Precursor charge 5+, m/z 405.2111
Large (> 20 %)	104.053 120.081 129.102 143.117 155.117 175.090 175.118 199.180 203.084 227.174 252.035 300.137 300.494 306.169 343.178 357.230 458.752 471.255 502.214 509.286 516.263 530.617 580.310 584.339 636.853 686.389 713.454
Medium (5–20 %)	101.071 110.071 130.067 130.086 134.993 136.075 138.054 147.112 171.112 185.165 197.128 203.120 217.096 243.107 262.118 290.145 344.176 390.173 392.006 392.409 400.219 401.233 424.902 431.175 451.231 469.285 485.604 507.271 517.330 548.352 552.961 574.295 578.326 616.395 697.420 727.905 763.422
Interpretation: MAVM[Oxidation]AMVIKDDRLNKDR
Conf.: about even, 45%
Alternatives: MAVMAM[Oxidation]VIKDDRLNKDR [about even, 40%]; M[Oxidation]AVMAMVIKDDRLNKDR [less likely, 10%]
Too few site-determining ions to place the modification firmly.
Measured neutral mass: 2021.019 Da
Peaks accounted for, assuming the first: 104.053 [immonium M]; 175.090 [a2+]; 175.118 [y1+]; 203.084 [b2+]; 290.145 [y2+]; 306.169 [y7+++]; 392.409 [p-CH4SO^5]; 401.233 [y6++]; 424.902 [y10+++]; 431.175 [b4-H2O+]; 458.752 [y7++]; 471.255 [int. LNKD]; 502.214 [b5-H2O+]; 516.263 [y8++]; 574.295 [y14+++]; 580.310 [y9++]; 636.853 [y10++]; 686.389 [y11++]

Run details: The sample was sourced from Homo sapiens. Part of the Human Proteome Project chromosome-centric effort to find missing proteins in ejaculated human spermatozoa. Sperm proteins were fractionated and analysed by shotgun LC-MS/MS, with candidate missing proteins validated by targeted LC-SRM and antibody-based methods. The sample: material: ejaculated spermatozoa. Cleavage enzyme: trypsin. Tandem mass spectra were obtained by HCD.